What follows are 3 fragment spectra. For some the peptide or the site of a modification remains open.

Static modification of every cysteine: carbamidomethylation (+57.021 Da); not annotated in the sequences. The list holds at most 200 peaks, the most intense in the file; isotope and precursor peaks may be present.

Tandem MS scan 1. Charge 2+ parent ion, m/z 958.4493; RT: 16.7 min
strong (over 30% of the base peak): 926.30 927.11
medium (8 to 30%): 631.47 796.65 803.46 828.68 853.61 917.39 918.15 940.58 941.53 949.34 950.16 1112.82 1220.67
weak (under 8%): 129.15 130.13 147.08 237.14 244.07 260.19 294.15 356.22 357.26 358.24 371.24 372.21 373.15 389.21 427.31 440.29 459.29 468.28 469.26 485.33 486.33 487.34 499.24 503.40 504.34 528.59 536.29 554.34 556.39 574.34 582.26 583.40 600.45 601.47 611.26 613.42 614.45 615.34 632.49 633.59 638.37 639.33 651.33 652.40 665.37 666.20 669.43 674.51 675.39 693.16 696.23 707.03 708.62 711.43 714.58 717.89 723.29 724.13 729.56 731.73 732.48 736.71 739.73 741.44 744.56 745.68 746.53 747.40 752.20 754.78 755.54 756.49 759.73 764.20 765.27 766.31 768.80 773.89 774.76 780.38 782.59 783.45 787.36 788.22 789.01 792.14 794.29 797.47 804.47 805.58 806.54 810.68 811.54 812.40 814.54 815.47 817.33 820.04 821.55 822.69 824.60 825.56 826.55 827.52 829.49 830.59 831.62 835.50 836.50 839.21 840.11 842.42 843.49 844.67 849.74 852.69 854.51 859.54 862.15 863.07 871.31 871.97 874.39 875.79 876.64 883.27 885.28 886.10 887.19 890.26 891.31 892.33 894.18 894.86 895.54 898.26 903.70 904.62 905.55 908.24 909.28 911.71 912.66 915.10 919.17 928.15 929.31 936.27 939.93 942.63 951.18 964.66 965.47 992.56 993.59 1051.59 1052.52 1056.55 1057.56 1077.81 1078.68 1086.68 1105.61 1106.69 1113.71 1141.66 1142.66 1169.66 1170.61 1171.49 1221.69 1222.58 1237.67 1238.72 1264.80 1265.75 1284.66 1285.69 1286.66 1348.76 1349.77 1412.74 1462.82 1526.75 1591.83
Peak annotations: {"949.34": "p-H2O++", "828.68": "b14++", "631.47": "y5", "503.40": "y4", "1284.66": "b11", "632.49": "y5 M+1", "651.33": "b5", "1285.69": "b11 M+1", "129.15": "y1-H2O", "746.53": "y6", "1169.66": "b10", "1056.55": "b9", "389.21": "y3", "371.24": "y3-H2O", "237.14": "a2", "260.19": "y2", "504.34": "y4 M+1", "147.08": "y1", "652.40": "b5 M+1", "614.45": "y5-NH3", "1057.56": "b9 M+1", "485.33": "y4-H2O", "1170.61": "b10 M+1", "615.34": "y5-NH3 M+1"}
Proposed peptide: TYDRDNSGM[Oxidation]IDKNELK via the M+1 peak
Chance of being right: 99%

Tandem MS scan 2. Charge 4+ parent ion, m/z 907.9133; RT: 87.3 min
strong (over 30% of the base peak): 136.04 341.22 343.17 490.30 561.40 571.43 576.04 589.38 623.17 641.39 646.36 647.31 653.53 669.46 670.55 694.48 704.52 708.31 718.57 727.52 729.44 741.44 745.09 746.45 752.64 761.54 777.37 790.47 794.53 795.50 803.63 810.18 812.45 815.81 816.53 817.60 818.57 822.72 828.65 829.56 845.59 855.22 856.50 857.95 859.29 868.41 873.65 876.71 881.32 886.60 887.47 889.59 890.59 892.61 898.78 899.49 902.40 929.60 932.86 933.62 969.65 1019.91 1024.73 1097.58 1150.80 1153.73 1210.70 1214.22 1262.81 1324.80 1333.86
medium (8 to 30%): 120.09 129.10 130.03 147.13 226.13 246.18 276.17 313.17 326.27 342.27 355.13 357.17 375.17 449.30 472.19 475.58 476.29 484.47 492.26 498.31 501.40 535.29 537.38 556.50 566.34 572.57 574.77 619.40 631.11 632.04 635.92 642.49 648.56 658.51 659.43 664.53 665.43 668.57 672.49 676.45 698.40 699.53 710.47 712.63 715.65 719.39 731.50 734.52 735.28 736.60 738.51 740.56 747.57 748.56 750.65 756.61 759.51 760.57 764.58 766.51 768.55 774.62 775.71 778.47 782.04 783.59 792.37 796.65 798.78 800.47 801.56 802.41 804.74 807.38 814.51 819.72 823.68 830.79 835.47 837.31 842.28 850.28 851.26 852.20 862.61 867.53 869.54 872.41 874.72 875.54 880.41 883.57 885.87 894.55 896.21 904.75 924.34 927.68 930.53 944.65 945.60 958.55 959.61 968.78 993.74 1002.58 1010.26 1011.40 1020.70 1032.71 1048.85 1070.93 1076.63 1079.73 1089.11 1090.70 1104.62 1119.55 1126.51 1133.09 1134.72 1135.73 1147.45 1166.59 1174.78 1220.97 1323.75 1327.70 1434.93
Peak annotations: {"729.44": "y7", "932.86": "y18++", "641.39": "b5", "1210.70": "y23++", "1324.80": "y25++", "718.57": "b13++ or y13++", "1097.58": "y21++ or b21++", "246.18": "y2", "535.29": "y5", "120.09": "immonium F", "357.17": "b3-H2O", "375.17": "b3", "672.49": "y6", "738.51": "b6"}
Proposed peptide: FLNEHPGGEEVLLEQ[Deamidated]AGVDASESFEDVGHSSDAR
Chance of being right: 45%
Alternative assignments: FLN[Deamidated]EHPGGEEVLLEQAGVDASESFEDVGHSSDAR - 35%

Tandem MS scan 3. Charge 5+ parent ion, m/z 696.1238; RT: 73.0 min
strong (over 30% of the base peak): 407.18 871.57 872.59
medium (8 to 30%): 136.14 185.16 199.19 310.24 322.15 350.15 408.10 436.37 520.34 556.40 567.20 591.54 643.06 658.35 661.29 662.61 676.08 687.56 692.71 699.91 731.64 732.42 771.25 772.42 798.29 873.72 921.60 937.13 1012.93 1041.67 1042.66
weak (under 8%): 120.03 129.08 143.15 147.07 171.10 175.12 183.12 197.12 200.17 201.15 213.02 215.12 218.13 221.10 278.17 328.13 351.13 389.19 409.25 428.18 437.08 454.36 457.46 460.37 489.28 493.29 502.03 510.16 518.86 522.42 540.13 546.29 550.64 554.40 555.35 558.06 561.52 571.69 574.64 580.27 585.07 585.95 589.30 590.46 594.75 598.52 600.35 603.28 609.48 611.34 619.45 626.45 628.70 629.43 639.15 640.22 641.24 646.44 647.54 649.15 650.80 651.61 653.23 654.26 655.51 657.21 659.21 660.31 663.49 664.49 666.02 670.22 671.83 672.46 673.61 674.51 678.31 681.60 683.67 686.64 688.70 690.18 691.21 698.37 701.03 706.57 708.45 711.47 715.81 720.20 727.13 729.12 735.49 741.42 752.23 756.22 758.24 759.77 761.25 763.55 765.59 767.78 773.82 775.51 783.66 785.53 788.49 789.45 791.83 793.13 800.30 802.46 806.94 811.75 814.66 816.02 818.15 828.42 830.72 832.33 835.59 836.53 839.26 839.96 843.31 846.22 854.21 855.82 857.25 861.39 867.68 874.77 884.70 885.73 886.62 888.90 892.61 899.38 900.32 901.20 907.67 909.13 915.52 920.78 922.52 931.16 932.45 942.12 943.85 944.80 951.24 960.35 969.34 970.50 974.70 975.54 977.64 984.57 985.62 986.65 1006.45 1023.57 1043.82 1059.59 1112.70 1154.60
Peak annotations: {"407.18": "y3-H2O", "1041.67": "b9-NH3", "310.24": "y2", "136.14": "immonium Y", "937.13": "y23+++", "771.25": "y6", "692.71": "p-H2O^5", "408.10": "y3-H2O M+1", "658.35": "y11++", "1042.66": "b9-NH3 M+1", "199.19": "b2", "556.40": "y9++", "555.35": "b5", "611.34": "y5"}
Proposed peptide: TPELNLDQFHDKTPYTIM[Oxidation]FGPDKCGEDYK via the M+1 peak
Chance of being right: 99%

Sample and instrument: Digestion was done with trypsin. Instrument | Orbitrap Eclipse. Low-resolution MS/MS; allow 0.5 m/z on fragment masses.